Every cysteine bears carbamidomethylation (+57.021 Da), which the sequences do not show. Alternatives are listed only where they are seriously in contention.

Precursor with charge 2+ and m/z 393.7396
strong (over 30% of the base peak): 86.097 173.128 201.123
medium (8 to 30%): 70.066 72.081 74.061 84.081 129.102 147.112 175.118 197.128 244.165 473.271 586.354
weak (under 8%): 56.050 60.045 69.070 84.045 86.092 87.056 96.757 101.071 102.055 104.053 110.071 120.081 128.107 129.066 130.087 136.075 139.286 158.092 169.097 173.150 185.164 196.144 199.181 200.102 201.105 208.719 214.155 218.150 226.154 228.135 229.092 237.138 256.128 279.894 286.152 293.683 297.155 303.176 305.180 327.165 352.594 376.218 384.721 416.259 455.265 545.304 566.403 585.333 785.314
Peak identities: 60.045 is S immonium, 70.066 is P immonium, 72.081 is V immonium, 74.061 is a1, 84.081 is K-NH3 immonium, 86.097 is L/I immonium, 129.102 is y1-H2O, 130.087 is y1-NH3, 147.112 is y1, 169.097 is int. PA, 173.128 is a2, 201.123 is b2, 218.150 is y2, 228.135 is y5-H2O++, 237.138 is y5++, 256.128 is int. PAS, 293.683 is y6++, 305.180 is y3, 327.165 is int. PASA, 376.218 is y4, 455.265 is y5-H2O, 473.271 is y5, 586.354 is y6
Peptide matches: {"TVLPASAK": "99%"}
Modified residues: none
Elemental formula: C35H63N9O11
Monoisotopic mass: 785.4647 Da
Mass error: -0.1 ppm
Cleavages seen: 6 of 7
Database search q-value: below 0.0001
Source protein: Dolichyl-diphosphooligosaccharide--protein glycosyltransferase subunit 1 (TRIADDRAFT_56383, B3RXZ4)
Residues: 233-240
Neutral mass: 785.465 Da
Residues whose order the peaks leave open: T1-V2

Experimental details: Sample source (organism): Trichoplax sp. H2. FASP digestion of pooled Trichoplax (10 or 30 animals), 0.8-3 ug peptide, nanoLC 75 cm C18 column with 460 min gradient, Q Exactive Plus. The sample: material: whole animals. Proteins were cut into peptides with trypsin. Precursors were fragmented using HCD.